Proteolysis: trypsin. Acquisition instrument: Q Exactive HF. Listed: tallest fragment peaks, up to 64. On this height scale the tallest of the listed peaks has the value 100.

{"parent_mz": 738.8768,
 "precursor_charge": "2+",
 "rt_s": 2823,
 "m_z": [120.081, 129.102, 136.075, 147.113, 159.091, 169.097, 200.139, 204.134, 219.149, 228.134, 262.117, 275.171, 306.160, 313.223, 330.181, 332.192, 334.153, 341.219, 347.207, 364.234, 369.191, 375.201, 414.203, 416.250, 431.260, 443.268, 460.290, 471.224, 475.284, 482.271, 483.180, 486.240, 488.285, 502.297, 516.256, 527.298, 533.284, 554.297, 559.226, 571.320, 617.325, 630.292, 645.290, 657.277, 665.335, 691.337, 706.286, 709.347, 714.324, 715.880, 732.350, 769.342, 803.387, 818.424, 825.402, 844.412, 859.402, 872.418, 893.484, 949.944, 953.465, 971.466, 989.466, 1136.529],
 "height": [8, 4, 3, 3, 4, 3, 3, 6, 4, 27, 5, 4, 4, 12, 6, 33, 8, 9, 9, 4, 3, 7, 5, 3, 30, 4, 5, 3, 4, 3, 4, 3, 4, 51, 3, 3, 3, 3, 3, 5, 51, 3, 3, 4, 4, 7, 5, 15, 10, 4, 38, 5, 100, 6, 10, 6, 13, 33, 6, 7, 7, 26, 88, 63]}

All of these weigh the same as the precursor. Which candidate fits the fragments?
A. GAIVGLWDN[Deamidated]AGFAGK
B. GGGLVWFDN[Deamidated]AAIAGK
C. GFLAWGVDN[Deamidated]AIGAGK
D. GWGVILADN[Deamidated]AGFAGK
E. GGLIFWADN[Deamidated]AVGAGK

Option: E; peptide: GGLIFWADN[Deamidated]AVGAGK.

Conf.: 99%
Explained peaks: 147.113 = y1, 204.134 = y2, 275.171 = y3, 332.192 = y4, 431.260 = y5, 502.297 = y6, 617.325 = y7, 732.350 = y8, 803.387 = y9, 989.466 = y10, 1136.529 = y11, 228.134 = b3, 341.219 = b4, 488.285 = b5, 129.102 = y1-H2O, 200.139 = a3, 313.223 = a4, 460.290 = a5, 306.160 = int(FW-CO), 334.153 = int(FW), 120.081 = imm F, 159.091 = imm W